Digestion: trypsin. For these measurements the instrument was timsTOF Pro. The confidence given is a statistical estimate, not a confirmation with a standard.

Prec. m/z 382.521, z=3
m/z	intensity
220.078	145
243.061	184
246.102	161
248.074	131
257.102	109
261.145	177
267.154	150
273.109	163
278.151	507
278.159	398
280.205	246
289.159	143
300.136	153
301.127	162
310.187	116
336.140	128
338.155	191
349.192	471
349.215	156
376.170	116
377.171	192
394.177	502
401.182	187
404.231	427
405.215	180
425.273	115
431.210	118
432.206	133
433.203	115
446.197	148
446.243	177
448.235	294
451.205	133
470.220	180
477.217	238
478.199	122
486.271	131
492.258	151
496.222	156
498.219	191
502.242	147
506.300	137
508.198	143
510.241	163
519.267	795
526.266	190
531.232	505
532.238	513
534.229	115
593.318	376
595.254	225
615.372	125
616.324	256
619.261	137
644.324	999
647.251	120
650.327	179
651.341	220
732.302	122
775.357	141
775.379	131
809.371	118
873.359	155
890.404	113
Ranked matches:
1) AIADMLHSC(cam)K (almost certain)
Elemental formula: C47H80N14O15S2
Bonds covered: 5 of 9
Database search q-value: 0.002
Labelled peaks:
220.078	145	?
243.061	184	?
246.102	161	?
248.074	131	?
257.102	109	?
261.145	177	?
267.154	150	?
273.109	163	?
278.151	507	?
278.159	398	?
280.205	246	?
289.159	143	?
300.136	153	?
301.127	162	?
310.187	116	?
336.140	128	?
338.155	191	?
349.192	471	?
349.215	156	?
376.170	116	y3-H2O
377.171	192	?
394.177	502	y3
401.182	187	?
404.231	427	?
405.215	180	?
425.273	115	?
431.210	118	?
432.206	133	?
433.203	115	?
446.197	148	?
446.243	177	?
448.235	294	?
451.205	133	?
470.220	180	?
477.217	238	?
478.199	122	?
486.271	131	?
492.258	151	?
496.222	156	?
498.219	191	?
502.242	147	b5
506.300	137	?
508.198	143	?
510.241	163	?
519.267	795	?
526.266	190	?
531.232	505	y4
532.238	513	?
534.229	115	?
593.318	376	?
595.254	225	?
615.372	125	?
616.324	256	?
619.261	137	?
644.324	999	y5
647.251	120	?
650.327	179	?
651.341	220	?
732.302	122	?
775.357	141	y6
775.379	131	?
809.371	118	?
873.359	155	y7-NH3
890.404	113	y7